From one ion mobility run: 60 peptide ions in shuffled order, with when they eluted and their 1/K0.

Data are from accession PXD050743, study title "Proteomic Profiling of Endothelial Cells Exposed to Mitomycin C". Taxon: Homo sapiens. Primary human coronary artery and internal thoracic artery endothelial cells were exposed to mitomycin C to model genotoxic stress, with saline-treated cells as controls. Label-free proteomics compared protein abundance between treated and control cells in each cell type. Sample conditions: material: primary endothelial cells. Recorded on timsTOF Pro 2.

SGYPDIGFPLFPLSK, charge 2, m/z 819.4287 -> 1/K0 1.137, RT 61.2 min
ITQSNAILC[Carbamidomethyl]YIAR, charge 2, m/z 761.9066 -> 1/K0 1.029, RT 44.7 min
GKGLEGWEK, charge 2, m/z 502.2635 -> 1/K0 0.865, RT 12.9 min
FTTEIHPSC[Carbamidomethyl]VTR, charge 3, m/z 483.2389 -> 1/K0 0.825, RT 17.9 min
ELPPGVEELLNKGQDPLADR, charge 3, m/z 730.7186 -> 1/K0 0.903, RT 51.9 min
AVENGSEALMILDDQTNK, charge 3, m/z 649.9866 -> 1/K0 0.942, RT 41.4 min
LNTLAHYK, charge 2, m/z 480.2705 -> 1/K0 0.867, RT 10.8 min
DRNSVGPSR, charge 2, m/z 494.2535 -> 1/K0 0.814, RT 5.7 min
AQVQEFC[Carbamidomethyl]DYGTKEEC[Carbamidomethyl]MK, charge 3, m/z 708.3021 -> 1/K0 0.937, RT 19.8 min
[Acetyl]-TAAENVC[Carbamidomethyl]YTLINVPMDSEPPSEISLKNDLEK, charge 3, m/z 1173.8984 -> 1/K0 1.177, RT 57.3 min
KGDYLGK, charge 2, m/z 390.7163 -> 1/K0 0.768, RT 6.8 min
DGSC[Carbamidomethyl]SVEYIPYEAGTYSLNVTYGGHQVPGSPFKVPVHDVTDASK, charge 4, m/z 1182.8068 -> 1/K0 1.217, RT 51.5 min
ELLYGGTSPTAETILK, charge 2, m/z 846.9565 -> 1/K0 1.181, RT 42.5 min
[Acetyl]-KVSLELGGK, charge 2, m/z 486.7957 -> 1/K0 0.844, RT 16.9 min
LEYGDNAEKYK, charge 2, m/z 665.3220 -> 1/K0 0.986, RT 10.6 min
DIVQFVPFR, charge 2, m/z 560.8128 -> 1/K0 0.875, RT 52.1 min
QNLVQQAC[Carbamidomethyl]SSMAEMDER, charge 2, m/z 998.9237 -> 1/K0 1.152, RT 37.9 min
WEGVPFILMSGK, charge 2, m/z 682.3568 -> 1/K0 0.947, RT 58.3 min
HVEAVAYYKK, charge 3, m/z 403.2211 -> 1/K0 0.739, RT 9.0 min
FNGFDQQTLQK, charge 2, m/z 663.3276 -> 1/K0 0.950, RT 22.1 min
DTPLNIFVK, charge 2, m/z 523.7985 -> 1/K0 0.875, RT 47.2 min
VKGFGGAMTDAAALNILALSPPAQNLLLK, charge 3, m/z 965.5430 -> 1/K0 1.059, RT 61.6 min
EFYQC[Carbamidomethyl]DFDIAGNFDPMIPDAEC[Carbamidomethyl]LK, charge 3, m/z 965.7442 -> 1/K0 1.067, RT 59.8 min
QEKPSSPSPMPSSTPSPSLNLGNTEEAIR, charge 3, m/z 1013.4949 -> 1/K0 1.078, RT 36.8 min
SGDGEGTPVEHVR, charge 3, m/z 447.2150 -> 1/K0 0.778, RT 8.7 min
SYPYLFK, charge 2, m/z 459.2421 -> 1/K0 0.811, RT 52.8 min
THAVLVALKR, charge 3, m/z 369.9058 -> 1/K0 0.729, RT 14.9 min
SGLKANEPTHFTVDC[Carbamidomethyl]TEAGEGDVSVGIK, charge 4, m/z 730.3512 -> 1/K0 1.022, RT 30.5 min
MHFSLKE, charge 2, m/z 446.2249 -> 1/K0 0.790, RT 19.2 min
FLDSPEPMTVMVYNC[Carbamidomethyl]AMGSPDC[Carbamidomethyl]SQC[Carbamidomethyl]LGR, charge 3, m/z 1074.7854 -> 1/K0 1.084, RT 54.7 min
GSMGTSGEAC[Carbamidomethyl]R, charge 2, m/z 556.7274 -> 1/K0 0.888, RT 6.4 min
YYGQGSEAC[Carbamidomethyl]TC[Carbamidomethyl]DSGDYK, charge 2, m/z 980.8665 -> 1/K0 1.140, RT 11.3 min
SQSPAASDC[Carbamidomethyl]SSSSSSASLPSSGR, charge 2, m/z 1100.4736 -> 1/K0 1.193, RT 11.2 min
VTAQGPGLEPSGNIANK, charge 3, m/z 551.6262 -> 1/K0 0.817, RT 19.3 min
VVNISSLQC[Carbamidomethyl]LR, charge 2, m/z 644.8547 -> 1/K0 0.964, RT 36.3 min
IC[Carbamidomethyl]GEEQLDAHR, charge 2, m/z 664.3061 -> 1/K0 0.958, RT 10.5 min
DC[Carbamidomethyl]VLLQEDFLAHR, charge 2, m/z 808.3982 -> 1/K0 1.092, RT 43.5 min
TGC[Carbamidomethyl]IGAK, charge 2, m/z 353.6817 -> 1/K0 0.699, RT 5.8 min
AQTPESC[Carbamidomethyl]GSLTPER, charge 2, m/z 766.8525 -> 1/K0 1.015, RT 12.9 min
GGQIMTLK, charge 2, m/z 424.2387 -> 1/K0 0.790, RT 18.2 min
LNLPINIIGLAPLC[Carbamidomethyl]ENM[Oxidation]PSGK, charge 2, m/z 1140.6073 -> 1/K0 1.266, RT 61.4 min
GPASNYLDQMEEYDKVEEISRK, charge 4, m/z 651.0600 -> 1/K0 0.856, RT 38.2 min
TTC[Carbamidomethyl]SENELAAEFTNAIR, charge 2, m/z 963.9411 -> 1/K0 1.139, RT 48.1 min
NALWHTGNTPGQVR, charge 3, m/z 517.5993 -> 1/K0 0.847, RT 18.6 min
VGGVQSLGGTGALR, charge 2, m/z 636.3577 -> 1/K0 0.934, RT 23.2 min
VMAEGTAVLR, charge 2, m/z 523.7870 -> 1/K0 0.870, RT 19.8 min
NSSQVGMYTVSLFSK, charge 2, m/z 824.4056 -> 1/K0 1.075, RT 46.0 min
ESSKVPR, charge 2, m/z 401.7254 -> 1/K0 0.783, RT 6.5 min
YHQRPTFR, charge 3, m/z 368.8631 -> 1/K0 0.742, RT 7.0 min
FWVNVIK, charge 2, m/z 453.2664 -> 1/K0 0.832, RT 42.0 min
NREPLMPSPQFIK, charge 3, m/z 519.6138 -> 1/K0 0.766, RT 34.7 min
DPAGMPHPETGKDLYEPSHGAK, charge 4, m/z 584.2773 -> 1/K0 0.885, RT 17.3 min
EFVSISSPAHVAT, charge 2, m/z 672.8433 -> 1/K0 0.971, RT 31.8 min
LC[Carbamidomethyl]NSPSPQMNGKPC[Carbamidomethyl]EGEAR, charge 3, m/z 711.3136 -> 1/K0 0.884, RT 11.2 min
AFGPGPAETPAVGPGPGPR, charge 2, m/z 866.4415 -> 1/K0 1.085, RT 27.6 min
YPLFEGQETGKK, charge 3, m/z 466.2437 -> 1/K0 0.756, RT 19.1 min
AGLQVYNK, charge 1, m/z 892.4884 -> 1/K0 1.141, RT 13.2 min
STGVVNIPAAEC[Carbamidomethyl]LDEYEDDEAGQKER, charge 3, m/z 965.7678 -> 1/K0 1.044, RT 39.6 min
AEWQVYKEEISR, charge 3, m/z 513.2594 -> 1/K0 0.811, RT 25.0 min
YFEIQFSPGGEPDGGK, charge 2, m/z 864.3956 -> 1/K0 1.071, RT 41.7 min